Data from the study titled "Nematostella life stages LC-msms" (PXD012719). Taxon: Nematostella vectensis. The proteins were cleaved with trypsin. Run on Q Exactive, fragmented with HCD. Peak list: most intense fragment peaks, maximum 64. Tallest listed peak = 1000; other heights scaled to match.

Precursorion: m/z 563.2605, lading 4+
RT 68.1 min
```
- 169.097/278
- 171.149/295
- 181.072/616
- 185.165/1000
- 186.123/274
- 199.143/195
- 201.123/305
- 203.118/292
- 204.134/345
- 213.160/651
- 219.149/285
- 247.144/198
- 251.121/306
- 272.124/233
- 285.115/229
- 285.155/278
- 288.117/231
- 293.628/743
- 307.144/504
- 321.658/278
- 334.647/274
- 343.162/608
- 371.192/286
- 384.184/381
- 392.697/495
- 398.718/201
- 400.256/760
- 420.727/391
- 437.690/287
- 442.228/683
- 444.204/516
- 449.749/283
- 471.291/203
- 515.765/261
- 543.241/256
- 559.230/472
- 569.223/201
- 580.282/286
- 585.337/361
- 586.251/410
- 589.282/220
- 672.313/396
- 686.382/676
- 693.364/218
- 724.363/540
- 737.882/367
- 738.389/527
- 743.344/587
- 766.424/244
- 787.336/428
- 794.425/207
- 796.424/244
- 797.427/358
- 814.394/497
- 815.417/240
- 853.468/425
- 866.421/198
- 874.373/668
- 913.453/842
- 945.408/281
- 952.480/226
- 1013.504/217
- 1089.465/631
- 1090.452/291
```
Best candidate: [+43.0058]-HNPGHVVVFMGSASDIDHC[+57.0215]K
Reliability: 85%
PTMs: carbamylation on the N-terminus and carbamidomethylation on C19
Calculated monoisotopic mass: 2249.0106 Da
Error: +1.0 ppm
Cleavages seen: 14 of 19
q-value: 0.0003
Species: Nematostella vectensis
Precursor neutral mass: 2249.013 Da
Annotation: 293.63: b5^2 | 442.23: b8^2 | 874.37: y7 | 1089.47: y10 | 181.07: b1 | 343.16: b6^2 | 444.20: y3 | 307.14: y2 | 392.70: b7^2 | 559.23: y4 | 787.34: y6 | 586.25: b5 | 672.31: y5 | 384.18: b7-NH3^2 | 437.69: y7^2 | 945.41: y8 | 334.65: b6-NH3^2 | 515.77: b9^2 | 285.12: b5-NH3^2 | 1013.50: b9-NH3 | 569.22: b5-NH3 | 866.42: b8-NH3